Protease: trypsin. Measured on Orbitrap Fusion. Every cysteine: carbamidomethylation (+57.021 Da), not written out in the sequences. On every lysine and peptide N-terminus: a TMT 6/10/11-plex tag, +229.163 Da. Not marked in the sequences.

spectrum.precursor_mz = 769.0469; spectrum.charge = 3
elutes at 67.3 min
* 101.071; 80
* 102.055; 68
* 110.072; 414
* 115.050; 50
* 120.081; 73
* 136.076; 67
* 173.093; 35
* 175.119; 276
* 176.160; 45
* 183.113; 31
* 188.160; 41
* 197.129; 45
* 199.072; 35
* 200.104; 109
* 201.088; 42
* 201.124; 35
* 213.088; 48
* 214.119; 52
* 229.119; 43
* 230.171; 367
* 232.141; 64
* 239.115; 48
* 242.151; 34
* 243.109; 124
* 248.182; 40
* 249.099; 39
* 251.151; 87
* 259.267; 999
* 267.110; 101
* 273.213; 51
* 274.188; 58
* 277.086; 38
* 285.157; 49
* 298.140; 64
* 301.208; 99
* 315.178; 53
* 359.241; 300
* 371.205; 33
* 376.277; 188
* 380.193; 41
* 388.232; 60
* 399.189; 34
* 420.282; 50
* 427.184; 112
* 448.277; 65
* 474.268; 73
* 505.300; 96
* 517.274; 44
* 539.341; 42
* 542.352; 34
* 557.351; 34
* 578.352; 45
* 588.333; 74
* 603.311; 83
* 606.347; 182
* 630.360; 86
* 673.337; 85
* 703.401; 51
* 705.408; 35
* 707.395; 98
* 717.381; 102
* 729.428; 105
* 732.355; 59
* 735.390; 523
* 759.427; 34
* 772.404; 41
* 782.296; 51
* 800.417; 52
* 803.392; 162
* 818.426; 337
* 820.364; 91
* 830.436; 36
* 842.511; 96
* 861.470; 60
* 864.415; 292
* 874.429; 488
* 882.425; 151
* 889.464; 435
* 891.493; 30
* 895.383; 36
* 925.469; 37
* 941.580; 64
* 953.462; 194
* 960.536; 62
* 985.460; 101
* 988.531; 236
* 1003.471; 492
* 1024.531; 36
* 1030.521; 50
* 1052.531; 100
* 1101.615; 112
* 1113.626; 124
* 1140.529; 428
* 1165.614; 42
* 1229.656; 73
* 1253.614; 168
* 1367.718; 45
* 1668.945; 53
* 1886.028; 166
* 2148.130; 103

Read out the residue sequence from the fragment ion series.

The precursor, m/z 769.0469 with charge state 3+, has neutral mass 2304.119 Da.

y ladder as read from the C-terminus, with water plus a proton (19.018) as the base:
y1 175.119: +156.101 = R
y3 359.241: +184.122 = possibly A + L/I (order not shown)
y4 474.268: +115.027 = D
y5 603.311: +129.043 = E
y6 732.355: +129.044 = E
y7 803.392: +71.037 = A
y8 874.429: +71.037 = A
y9 1003.471: +129.042 = E
y10 1140.529: +137.058 = H
y11 1253.614: +113.085 = L/I
From the final y ion to the whole peptide (MH+): 1051.51 = a gap of unknown composition

b series, read from the N-terminus, starting from a proton (1.007):
b1 301.208: +300.201 = A with the terminal +229.16
b2 448.277: +147.069 = F
b3 505.300: +57.023 = G
b4 606.347: +101.047 = T
b5 735.390: +129.043 = E
b6 882.425: +147.035 = M(+15.99)
b7 953.462: +71.037 = A
b8 1052.531: +99.069 = V
b9 1165.614: +113.083 = L/I

So far the sequence reads AFGTEM[Oxidation]AVLHEAAEED[184.122]R, with masses in place of the unread parts. Each L may be isoleucine.

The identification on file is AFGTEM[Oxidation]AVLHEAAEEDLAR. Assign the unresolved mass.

- LA: calculated 184.121, observed 184.122
Peptide mass: 2304.126 Da (calculated).

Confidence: firm, 99%
Labelled peaks:
- y1 +R, 175.12
- y3 +LA, 359.24
- y4 +D, 474.27
- y5 +E, 603.31
- y6 +E, 732.36
- y7 +A, 803.39
- y8 +A, 874.43
- y9 +E, 1003.47
- y10 +H, 1140.53
- y11 +L, 1253.61
- b1 +A, 301.21
- b2 +F, 448.28
- b3 +G, 505.30
- b4 +T, 606.35
- b5 +E, 735.39
- b6 +M[Oxidation], 882.43
- b7 +A, 953.46
- b8 +V, 1052.53
- b9 +L, 1165.61
- y9-H2O, 985.46
- b4-H2O, 588.33
- b5-H2O, 717.38
- b6-CH4SO, 818.43
- b6-H2O, 864.42
- b7-CH4SO, 889.46
- b8-CH4SO, 988.53
- b9-CH4SO, 1101.62
- b11-CH4SO, 1367.72
- a1, 273.21
- a2, 420.28
- a4, 578.35
- a5, 707.40
- a7, 925.47
- a8, 1024.53
- internal EA-CO, 173.09
- internal EA, 201.09
- internal DL-CO, 201.12
- internal DL, 229.12
- internal HE-CO, 239.12
- internal HE-H2O, 249.10
- internal LH, 251.15
- internal HE, 267.11
- internal EM[Oxidation], 277.09
- internal LHE, 380.19
- imm(E), 102.06
- imm(H), 110.07
- imm(F), 120.08
- whole tag, 230.17